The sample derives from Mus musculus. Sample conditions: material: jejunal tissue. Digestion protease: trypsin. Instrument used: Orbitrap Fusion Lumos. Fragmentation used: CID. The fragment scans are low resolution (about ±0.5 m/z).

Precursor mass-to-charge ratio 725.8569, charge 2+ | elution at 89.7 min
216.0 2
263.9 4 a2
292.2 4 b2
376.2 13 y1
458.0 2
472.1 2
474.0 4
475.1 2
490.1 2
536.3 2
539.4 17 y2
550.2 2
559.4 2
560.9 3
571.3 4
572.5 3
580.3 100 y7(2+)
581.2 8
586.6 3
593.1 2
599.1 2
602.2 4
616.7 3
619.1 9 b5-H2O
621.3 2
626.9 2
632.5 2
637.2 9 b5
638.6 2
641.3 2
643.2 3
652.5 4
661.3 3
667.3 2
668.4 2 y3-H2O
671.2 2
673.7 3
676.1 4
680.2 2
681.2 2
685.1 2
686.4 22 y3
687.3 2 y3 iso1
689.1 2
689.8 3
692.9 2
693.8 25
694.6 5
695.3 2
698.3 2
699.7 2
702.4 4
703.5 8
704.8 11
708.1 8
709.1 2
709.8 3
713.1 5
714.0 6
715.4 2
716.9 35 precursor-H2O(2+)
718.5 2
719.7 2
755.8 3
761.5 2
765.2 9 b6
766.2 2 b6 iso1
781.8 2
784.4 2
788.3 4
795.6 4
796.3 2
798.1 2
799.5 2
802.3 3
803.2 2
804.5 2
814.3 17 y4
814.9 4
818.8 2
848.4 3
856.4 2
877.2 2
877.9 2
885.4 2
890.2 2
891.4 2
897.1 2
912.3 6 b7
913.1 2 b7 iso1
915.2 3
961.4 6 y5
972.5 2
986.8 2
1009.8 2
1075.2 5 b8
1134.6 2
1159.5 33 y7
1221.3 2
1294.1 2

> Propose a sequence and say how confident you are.
C[Carbamidomethyl]MPTFQFYK[TMT6plex]
Est. probability: 99%
Close rivals: none in contention

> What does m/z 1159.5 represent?
The signal at m/z 1159.5 corresponds to y7, namely the last 7 residues (PTFQFYK), charge 1+.

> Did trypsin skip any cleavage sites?
Zero missed sites.